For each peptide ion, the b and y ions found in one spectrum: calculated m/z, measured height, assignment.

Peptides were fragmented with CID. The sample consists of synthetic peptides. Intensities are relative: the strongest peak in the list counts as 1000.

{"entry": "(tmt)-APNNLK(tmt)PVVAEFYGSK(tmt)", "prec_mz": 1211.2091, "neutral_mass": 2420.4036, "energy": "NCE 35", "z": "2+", "mz_array": [1061.109, 1325.730, 1096.688, 1193.741, 796.482, 1030.541, 830.461, 1682.988, 1129.609, 739.430, 1391.877, 520.329, 683.393, 959.504, 1292.809, 1591.957, 626.346, 841.998, 955.561, 1462.915, 1739.026, 1902.089, 376.276, 870.016, 898.540, 463.308, 696.442, 951.548, 1012.583, 1023.575, 1796.072, 1959.110, 512.303, 646.908, 731.961, 980.059, 1228.677, 1910.115], "intensity_array": [1000, 760, 570, 420, 200, 170, 150, 120, 110, 90, 90, 80, 80, 80, 70, 70, 60, 60, 40, 40, 40, 40, 30, 30, 30, 20, 20, 20, 20, 20, 20, 20, 10, 10, 10, 10, 10, 10], "annotation": ["y(15)++", "y(10)+", "b(6)+", "b(7)+", "b(11)++", "y(7)+", "y(5)+", "y(11)+", "y(8)+", "b(5)+", "b(9)+", "y(3)+", "y(4)+", "y(6)+", "b(8)+", "b(11)+", "b(4)+", "y(11)++", "y(13)++", "b(10)+", "b(12)+", "b(13)+", "y(1)+", "b(12)++", "y(12)++", "y(2)+", "b(9)++", "b(13)++", "y(14)++", "b(15)++", "y(12)+", "b(14)+", "b(3)+", "b(8)++", "b(10)++", "b(14)++", "y(9)+", "y(13)+"]}

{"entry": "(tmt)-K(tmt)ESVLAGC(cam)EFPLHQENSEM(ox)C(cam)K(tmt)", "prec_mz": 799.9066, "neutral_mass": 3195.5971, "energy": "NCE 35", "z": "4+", "mz_array": [716.897, 790.431, 728.722, 895.500, 685.304, 643.022, 838.958, 1013.459, 766.737, 543.850, 964.029, 508.331, 704.313, 376.276, 882.916, 1055.963, 536.306, 572.361, 652.376, 899.416, 1142.502, 451.789, 683.342, 1015.655, 402.255, 760.855, 809.382, 827.719, 887.773, 1027.453, 1092.580, 1143.714, 1270.561, 358.739, 635.784, 716.471, 765.685, 812.384, 902.571, 941.117, 947.437, 1091.482, 1148.024, 1149.601, 587.428, 631.961, 1028.058, 1086.692, 1241.074], "intensity_array": [1000, 786, 714, 679, 571, 500, 428, 428, 393, 357, 322, 286, 286, 250, 250, 214, 179, 179, 179, 179, 179, 143, 143, 143, 107, 107, 107, 107, 107, 107, 107, 107, 107, 71, 71, 71, 71, 71, 71, 71, 71, 71, 71, 71, 36, 36, 36, 36, 36], "annotation": ["b(9)++", "b(10)++", "b(15)+++", "b(12)++", "y(14)+++", "b(13)+++", "b(11)++", "y(6)+", "b(16)+++", "b(6)++", "b(13)++", "b(5)++", "y(9)++", "y(1)+", "y(12)++", "y(15)++", "y(2)+", "b(7)++", "b(8)++", "y(5)+", "y(7)+", "b(4)++", "y(3)+", "b(5)+", "b(3)++", "y(10)++", "y(11)++", "y(19)+++", "b(19)+++", "y(14)++", "b(15)++", "b(7)+", "y(8)+", "b(2)++", "y(8)++", "b(2)+", "y(17)+++", "y(4)+", "b(4)+", "b(20)+++", "y(13)++", "y(16)++", "y(17)++", "b(16)++", "b(1)+", "y(13)+++", "b(14)++", "b(6)+", "y(19)++"]}

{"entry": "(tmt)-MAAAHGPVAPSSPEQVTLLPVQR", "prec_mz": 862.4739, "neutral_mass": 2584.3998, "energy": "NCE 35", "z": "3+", "mz_array": [518.284, 499.299, 1044.062, 482.765, 826.515, 830.919, 1550.854, 1035.561, 775.930, 1279.737, 987.519, 711.381, 574.322, 880.454, 612.383, 768.402, 384.705, 938.020, 725.467, 925.583, 930.977, 964.524, 766.890, 503.285, 356.194, 811.449, 653.842, 1053.641, 683.888, 909.510, 432.248, 640.372, 1621.891, 433.231, 1366.769, 610.326, 361.211, 1306.677, 1453.801, 1006.550, 1182.684, 1219.646, 402.246, 566.810, 702.369, 727.404, 1206.151, 1532.773, 303.178, 1042.068, 1092.588], "intensity_array": [1000, 910, 710, 700, 610, 610, 550, 540, 490, 460, 450, 410, 400, 400, 380, 330, 300, 260, 230, 230, 230, 230, 200, 170, 150, 150, 140, 140, 120, 110, 90, 90, 90, 80, 70, 60, 50, 50, 50, 40, 30, 30, 20, 20, 20, 20, 20, 20, 10, 10, 10], "annotation": ["b(9)++", "y(4)+", "b(19)++", "b(8)++", "y(7)+", "b(15)++", "y(14)+", "b(9)+", "y(14)++", "y(11)+", "b(18)++", "b(5)+", "b(4)+", "b(16)++", "y(5)+", "b(6)+", "b(6)++", "y(18)++", "y(6)+", "y(8)+", "b(17)++", "b(8)+", "b(14)++", "b(3)+", "b(5)++", "y(15)++", "b(12)++", "y(9)+", "y(12)++", "y(17)++", "b(2)+", "y(11)++", "y(15)+", "b(7)++", "y(12)+", "b(11)++", "b(1)+", "b(12)+", "y(13)+", "y(19)++", "y(10)+", "b(11)+", "y(3)+", "b(10)++", "b(13)++", "y(13)++", "b(22)++", "b(14)+", "y(2)+", "y(20)++", "b(20)++"]}

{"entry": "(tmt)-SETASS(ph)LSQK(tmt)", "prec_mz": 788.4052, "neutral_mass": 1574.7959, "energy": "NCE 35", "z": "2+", "mz_array": [704.450, 376.276, 705.362, 446.245, 591.366, 618.330, 630.308, 547.292, 504.334, 871.449, 1130.566, 1200.535, 317.202, 958.481, 872.360, 515.263, 1029.518, 985.444, 1072.476, 1259.608], "intensity_array": [1000, 755, 661, 642, 642, 510, 415, 264, 245, 189, 189, 189, 151, 151, 132, 94, 94, 57, 57, 57], "annotation": ["y(4)+", "y(1)+", "b(5)+", "b(2)+", "y(3)+", "b(4)+", "y(9)++", "b(3)+", "y(2)+", "y(5)+", "y(8)+", "b(9)+", "b(1)+", "y(6)+", "b(6)+", "y(7)++", "y(7)+", "b(7)+", "b(8)+", "y(9)+"]}

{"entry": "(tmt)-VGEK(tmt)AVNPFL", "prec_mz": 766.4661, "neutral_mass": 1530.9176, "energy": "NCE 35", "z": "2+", "mz_array": [578.858, 700.919, 1156.709, 627.385, 521.837, 1042.666, 472.302, 1203.693, 1017.629, 376.223, 943.598, 515.303, 329.239, 872.561, 490.266, 660.372, 386.260], "intensity_array": [1000, 450, 270, 210, 190, 130, 80, 80, 70, 60, 60, 50, 40, 40, 30, 20, 10], "annotation": ["b(7)++", "b(9)++", "b(7)+", "b(8)++", "b(6)++", "b(6)+", "b(5)++", "y(9)+", "y(7)+", "y(3)+", "b(5)+", "b(3)+", "b(1)+", "b(4)+", "y(4)+", "y(6)+", "b(2)+"]}

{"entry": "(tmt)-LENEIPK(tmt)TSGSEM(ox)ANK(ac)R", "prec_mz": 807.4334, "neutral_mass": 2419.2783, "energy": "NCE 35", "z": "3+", "mz_array": [715.382, 828.466, 796.917, 872.480, 641.892, 853.459, 692.416, 1123.591, 1039.523, 472.297, 735.932, 975.002, 1038.538, 343.254, 677.340, 950.436, 1037.468, 586.340, 1138.516, 530.305, 981.516, 748.390, 230.137, 917.980, 945.998, 1592.826, 893.415, 459.267, 345.224, 925.519, 339.174, 403.695, 569.761, 1282.777], "intensity_array": [1000, 990, 840, 820, 670, 560, 520, 490, 440, 400, 330, 290, 250, 230, 200, 170, 160, 150, 140, 110, 110, 90, 80, 80, 70, 70, 60, 40, 30, 30, 10, 10, 10, 10], "annotation": ["b(4)+", "b(5)+", "y(12)++", "b(12)++", "b(7)++", "y(13)++", "b(8)++", "b(16)++", "y(16)++", "b(2)+", "b(9)++", "y(15)++", "b(15)++", "b(1)+", "y(5)+", "y(8)+", "y(9)+", "b(3)+", "y(10)+", "y(4)+", "b(14)++", "y(11)++", "y(3)++", "y(14)++", "b(13)++", "y(12)+", "y(7)+", "y(3)+", "y(2)+", "b(6)+", "y(5)++", "y(6)++", "y(10)++", "b(7)+"]}

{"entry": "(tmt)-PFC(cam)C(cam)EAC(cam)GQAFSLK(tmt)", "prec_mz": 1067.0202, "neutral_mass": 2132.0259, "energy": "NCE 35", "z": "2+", "mz_array": [923.395, 794.353, 1339.688, 1210.645, 994.432, 979.577, 376.276, 576.392, 1410.580, 1557.649, 723.460, 1154.463, 1211.484, 1139.608, 1757.765, 1644.681, 489.360, 1499.718, 1659.749, 474.291, 634.322, 922.556, 490.292, 750.363, 1806.818], "intensity_array": [1000, 936, 871, 807, 742, 709, 677, 677, 581, 581, 548, 516, 516, 484, 419, 355, 323, 290, 258, 226, 194, 194, 129, 65, 65], "annotation": ["b(5)+", "b(4)+", "y(10)+", "y(9)+", "b(6)+", "y(7)+", "y(1)+", "y(3)+", "b(10)+", "b(11)+", "y(4)+", "b(7)+", "b(8)+", "y(8)+", "b(13)+", "b(12)+", "y(2)+", "y(11)+", "y(12)+", "b(2)+", "b(3)+", "y(6)+", "y(7)++", "y(11)++", "y(13)+"]}

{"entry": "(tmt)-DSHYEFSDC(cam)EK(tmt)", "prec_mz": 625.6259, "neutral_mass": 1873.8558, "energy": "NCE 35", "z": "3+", "mz_array": [505.318, 431.201, 605.764, 665.349, 569.288, 867.408, 376.276, 780.376, 548.251, 750.301, 685.780, 1014.476, 366.679, 861.394, 507.742, 732.351, 345.197, 653.795, 765.840, 285.148, 333.178, 432.229, 504.735, 572.263, 1008.462, 1095.495, 1143.519, 390.692, 434.208, 722.324], "intensity_array": [1000, 936, 830, 383, 362, 362, 319, 319, 298, 298, 192, 192, 170, 149, 128, 106, 85, 85, 85, 64, 64, 64, 64, 64, 43, 43, 43, 21, 21, 21], "annotation": ["y(2)+", "b(5)++", "b(8)++", "y(3)+", "b(3)+", "y(5)+", "y(1)+", "y(4)+", "b(7)++", "b(10)++", "b(9)++", "y(6)+", "b(4)++", "b(5)+", "y(6)++", "b(4)+", "b(1)+", "y(8)++", "y(10)++", "b(3)++", "y(3)++", "b(2)+", "b(6)++", "y(7)++", "b(6)+", "b(7)+", "y(7)+", "y(4)++", "y(5)++", "y(9)++"]}

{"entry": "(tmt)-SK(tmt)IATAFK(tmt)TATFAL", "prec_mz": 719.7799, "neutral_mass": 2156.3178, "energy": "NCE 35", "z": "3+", "mz_array": [768.000, 904.566, 854.042, 515.837, 429.794, 589.371, 480.318, 394.276, 818.524, 564.337, 1013.619, 1127.666, 337.734, 978.100, 980.598, 1198.703, 1299.751, 858.581, 921.069], "intensity_array": [1000, 923, 846, 615, 538, 538, 462, 385, 308, 231, 231, 231, 154, 154, 154, 154, 154, 77, 77], "annotation": ["b(8)++", "b(11)++", "b(10)++", "b(6)++", "b(4)++", "b(7)++", "b(5)++", "b(3)++", "b(9)++", "y(8)++", "b(13)++", "y(8)+", "b(2)++", "b(12)++", "y(7)+", "y(9)+", "y(10)+", "b(4)+", "y(13)++"]}

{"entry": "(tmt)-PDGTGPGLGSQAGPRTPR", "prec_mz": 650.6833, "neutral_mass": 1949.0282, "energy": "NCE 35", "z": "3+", "mz_array": [754.432, 442.250, 888.466, 811.415, 812.414, 600.319, 657.341, 675.865, 789.415, 626.373, 924.499, 598.828, 272.172, 373.219, 441.749, 499.271, 513.776, 570.318, 683.395, 726.389, 839.939, 882.490, 981.520, 342.201, 485.265, 1068.552], "intensity_array": [1000, 585, 244, 219, 146, 122, 122, 122, 122, 98, 98, 73, 49, 49, 49, 49, 49, 49, 49, 49, 49, 49, 49, 24, 24, 24], "annotation": ["y(7)+", "b(2)+", "b(17)++", "b(7)+", "y(17)++", "b(4)+", "b(5)+", "y(14)++", "b(15)++", "y(5)+", "b(8)+", "y(12)++", "y(2)+", "y(3)+", "y(8)++", "b(3)+", "y(10)++", "y(11)++", "y(6)+", "y(15)++", "b(16)++", "y(8)+", "b(9)+", "y(6)++", "y(9)++", "b(10)+"]}